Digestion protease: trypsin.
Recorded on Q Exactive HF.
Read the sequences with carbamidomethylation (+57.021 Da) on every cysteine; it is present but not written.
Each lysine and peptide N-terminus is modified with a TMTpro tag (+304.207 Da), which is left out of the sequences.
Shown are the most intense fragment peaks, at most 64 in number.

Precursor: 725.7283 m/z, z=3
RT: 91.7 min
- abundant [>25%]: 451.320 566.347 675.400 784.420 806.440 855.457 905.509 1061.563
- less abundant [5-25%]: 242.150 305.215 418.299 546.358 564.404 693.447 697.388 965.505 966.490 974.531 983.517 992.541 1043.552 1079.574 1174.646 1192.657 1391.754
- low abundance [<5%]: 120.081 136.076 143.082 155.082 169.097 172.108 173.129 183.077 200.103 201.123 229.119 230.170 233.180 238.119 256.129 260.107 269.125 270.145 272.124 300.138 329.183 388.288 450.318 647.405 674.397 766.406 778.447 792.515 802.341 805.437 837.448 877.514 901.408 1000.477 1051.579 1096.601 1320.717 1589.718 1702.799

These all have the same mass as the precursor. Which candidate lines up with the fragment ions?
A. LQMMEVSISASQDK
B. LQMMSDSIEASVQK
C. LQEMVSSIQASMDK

(C)

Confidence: near certain, 99%
Peak labels:
451.320	y1
566.347	y2
697.388	y3
784.420	y4
855.457	y5
983.517	y6
1096.601	y7
418.299	b1
546.358	b2
675.400	b3
806.440	b4
905.509	b5
992.541	b6
1079.574	b7
1192.657	b8
1320.717	b9
1391.754	b10
766.406	y4-H2O
837.448	y5-H2O
965.505	y6-H2O
966.490	y6-NH3
974.531	b6-H2O
1061.563	b7-H2O
1174.646	b8-H2O
647.405	a3
778.447	a4
877.514	a5
1051.579	a7
172.108	internal QA-CO
173.129	internal SI-CO
200.103	internal QA
201.123	internal SI
242.150	internal IQ
329.183	internal SIQ
305.215	cleaved tag